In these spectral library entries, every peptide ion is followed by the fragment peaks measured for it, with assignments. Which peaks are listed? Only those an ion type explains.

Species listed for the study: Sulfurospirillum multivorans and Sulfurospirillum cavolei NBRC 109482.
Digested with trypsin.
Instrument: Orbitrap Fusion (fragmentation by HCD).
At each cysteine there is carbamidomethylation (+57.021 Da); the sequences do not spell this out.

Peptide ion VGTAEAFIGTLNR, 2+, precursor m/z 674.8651
129.102 ... 4 "a2+"
145.097 ... 5 "int. TA-CO"
157.097 ... 10 "b2+"
159.077 ... 4 "int. GT"
173.092 ... 10 "int. TA"
175.119 ... 8 "y1+"
201.087 ... 13 "int. AE"
240.134 ... 17 "b3-H2O+"
258.145 ... 18 "b3+"
272.124 ... 10 "int. AEA"
284.124 ... 6 "int. TAE-H2O"
289.162 ... 7 "y2+"
302.135 ... 6 "int. TAE"
311.172 ... 15 "b4-H2O+"
329.182 ... 6 "b4+"
359.156 ... 10 "int. GTAE"
402.246 ... 7 "y3+"
440.215 ... 11 "b5-H2O+"
458.225 ... 5 "b5+"
503.295 ... 12 "y4+"
511.252 ... 10 "b6-H2O+"
560.316 ... 100 "y5+"
658.321 ... 8 "b7-H2O+"
820.469 ... 87 "y7+"
891.507 ... 91 "y8+"
1002.539 ... 6 "y9-H2O+"
1020.549 ... 62 "y9+"
1091.586 ... 27 "y10+"
1192.634 ... 5 "y11+"
1249.656 ... 11 "y12+"
Chance of being right: 0.99

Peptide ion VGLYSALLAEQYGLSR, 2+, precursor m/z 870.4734
129.102 ... 82 "a2+"
136.076 ... 91 "Imm-Y"
175.119 ... 44 "y1+"
270.181 ... 36 "b3+"
432.257 ... 18 "y4+"
723.380 ... 28 "y6+"
852.423 ... 50 "y7+"
923.459 ... 100 "y8+"
1036.543 ... 85 "y9+"
1149.627 ... 54 "y10+"
1220.666 ... 32 "y11+"
1307.695 ... 57 "y12+"
Chance of being right: 0.99